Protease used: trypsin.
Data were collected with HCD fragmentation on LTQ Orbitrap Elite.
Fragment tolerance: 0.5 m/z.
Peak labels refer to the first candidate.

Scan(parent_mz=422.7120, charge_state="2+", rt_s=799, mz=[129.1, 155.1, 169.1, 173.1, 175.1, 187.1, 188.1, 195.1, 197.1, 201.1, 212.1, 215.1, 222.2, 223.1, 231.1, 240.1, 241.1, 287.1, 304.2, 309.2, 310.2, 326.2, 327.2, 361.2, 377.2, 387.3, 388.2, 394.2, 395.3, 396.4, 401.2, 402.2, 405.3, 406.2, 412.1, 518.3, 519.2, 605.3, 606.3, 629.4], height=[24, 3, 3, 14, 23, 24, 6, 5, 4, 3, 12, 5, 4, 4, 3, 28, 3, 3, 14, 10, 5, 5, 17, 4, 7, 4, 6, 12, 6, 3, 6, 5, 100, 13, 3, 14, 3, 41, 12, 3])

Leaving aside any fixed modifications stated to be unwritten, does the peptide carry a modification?
Yes, the peptide carries cyclisation to pyroglutamate on the N-terminus.

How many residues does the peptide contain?
7 residues long.

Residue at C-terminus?
Arginine (R)

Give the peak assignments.
175.1 = y1 +R; 304.2 = y2 +E; 405.3 = y3 +T; 518.3 = y4 +I; 605.3 = y5 +S; 240.1 = b2 +(-17.03)-QQ; 327.2 = b3 +S; 287.1 = y2-NH3; 387.3 = y3-H2O; 388.2 = y3-NH3; 222.2 = b2-H2O; 223.1 = b2-NH3; 309.2 = b3-H2O; 212.1 = a2; 406.2 = y3 iso1; 519.2 = y4 iso1; 606.3 = y5 iso1

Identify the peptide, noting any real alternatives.
1) (-17.03)-QQSITER	99%

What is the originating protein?
S-layer domain protein (Ccel_3397, B8I1Q0, Ruminiclostridium cellulolyticum), residues 526 to 532.